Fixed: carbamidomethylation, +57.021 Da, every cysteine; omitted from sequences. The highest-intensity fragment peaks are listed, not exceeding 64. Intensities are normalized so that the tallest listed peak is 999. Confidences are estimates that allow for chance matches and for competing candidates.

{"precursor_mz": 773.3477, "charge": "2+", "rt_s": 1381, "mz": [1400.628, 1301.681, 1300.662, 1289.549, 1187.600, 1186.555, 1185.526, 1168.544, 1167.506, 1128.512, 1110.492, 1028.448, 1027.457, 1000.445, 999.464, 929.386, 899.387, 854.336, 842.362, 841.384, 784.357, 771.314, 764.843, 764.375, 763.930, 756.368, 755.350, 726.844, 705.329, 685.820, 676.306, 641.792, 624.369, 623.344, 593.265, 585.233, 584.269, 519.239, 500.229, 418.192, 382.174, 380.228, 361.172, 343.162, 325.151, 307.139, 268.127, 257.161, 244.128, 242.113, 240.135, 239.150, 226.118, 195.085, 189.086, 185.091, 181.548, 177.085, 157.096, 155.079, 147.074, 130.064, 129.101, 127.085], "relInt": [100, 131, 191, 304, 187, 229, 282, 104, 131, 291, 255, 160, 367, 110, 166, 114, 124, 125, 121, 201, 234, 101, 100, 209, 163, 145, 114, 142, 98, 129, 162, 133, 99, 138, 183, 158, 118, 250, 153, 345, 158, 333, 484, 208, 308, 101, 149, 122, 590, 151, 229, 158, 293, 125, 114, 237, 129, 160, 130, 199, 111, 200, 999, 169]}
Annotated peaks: y2 = 177.09 | y4 = 361.17 | y5 = 418.19 | y6 = 519.24 | y7 = 705.33 | y9 = 899.39 | y13 = 1289.55 | b2 = 257.16 | b7 = 784.36 | b8 = 841.38 | b9 = 1027.46 | b10 = 1128.51 | b11 = 1185.53 | b11++ = 593.27 | b12++ = 641.79 | y4-H2O = 343.16 | b2-H2O = 239.15 | b2-NH3 = 240.14 | b10-H2O = 1110.49 | b11-H2O = 1167.51 | b11-H2O++ = 584.27 | b13-H2O++ = 676.31 | a9 = 999.46 | precursor-NH3++ = 764.84 | internal GPS = 242.11
Possible peptides:
#1 KQSESSHGWTGPSTG (prob. 0.99)
PTMs: none
Error: -3.0 ppm
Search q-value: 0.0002
Species: Homo sapiens
Residues the ladder does not order: K1-Q2, S3-S6, T14-G15

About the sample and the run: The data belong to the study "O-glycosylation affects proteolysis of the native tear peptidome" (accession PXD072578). Sample origin: Homo sapiens. Tear proteins reduced (DTT) and alkylated (IAA), passed through 10 kDa filter; filtrate peptides desalted on Strata-X SPE; nanoLC on Ultimate3000 with Orbitrap Eclipse, HCD-product-dependent ETD/EThcD; Byonic search. Protease: none. The fragmentation method was HCD, and the measurements were made on Orbitrap Eclipse.